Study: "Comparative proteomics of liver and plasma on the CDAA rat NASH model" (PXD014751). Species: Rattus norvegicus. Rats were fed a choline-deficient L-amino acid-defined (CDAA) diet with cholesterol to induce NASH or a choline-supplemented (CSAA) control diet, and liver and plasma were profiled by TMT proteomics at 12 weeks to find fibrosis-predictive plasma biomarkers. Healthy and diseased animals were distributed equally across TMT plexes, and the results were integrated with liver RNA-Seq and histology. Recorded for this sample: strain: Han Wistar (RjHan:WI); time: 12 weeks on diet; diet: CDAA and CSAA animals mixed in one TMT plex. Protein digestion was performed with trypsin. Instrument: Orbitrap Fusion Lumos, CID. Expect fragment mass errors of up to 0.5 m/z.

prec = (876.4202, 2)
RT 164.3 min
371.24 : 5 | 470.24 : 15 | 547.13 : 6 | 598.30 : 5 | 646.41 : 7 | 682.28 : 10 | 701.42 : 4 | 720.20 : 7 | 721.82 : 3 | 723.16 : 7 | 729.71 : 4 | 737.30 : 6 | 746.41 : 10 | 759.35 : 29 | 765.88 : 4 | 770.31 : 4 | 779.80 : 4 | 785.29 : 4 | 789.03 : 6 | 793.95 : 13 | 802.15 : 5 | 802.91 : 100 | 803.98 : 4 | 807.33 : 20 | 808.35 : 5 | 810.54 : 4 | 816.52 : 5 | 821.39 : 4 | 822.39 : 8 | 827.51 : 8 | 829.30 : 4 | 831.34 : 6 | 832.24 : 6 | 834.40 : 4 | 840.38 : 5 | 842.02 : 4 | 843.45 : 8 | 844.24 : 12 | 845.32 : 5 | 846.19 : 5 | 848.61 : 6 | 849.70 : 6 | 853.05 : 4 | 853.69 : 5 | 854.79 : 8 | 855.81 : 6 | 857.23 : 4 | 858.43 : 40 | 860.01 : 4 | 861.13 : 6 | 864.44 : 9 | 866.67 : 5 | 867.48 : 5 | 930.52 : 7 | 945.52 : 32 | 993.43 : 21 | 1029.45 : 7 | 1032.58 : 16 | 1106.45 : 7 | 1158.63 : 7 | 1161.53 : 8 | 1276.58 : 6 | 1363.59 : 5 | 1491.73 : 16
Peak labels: 720.20 [y6+] | 807.33 [y7+] | 993.43 [y9+] | 1106.45 [y10+] | 646.41 [b4+] | 759.35 [b5+] | 945.52 [b7+] | 1032.58 [b8+] | 1161.53 [b9+] | 1276.58 [b10+] | 1363.59 [b11+] | 1491.73 [b12+] | 371.24 [y3-H2O+] | 867.48 [precursor-H2O++] | 808.35 [y7+ 13C]
Sequence: [+229.1629]-SESLIDASEDSQLE
Confidence in the match: high
Molecular formula: C69[13C]4H119N16[15N]O32; Precursor mass error: -3.0 ppm; Explained intensity: 31%; Observed mass: 1750.826 Da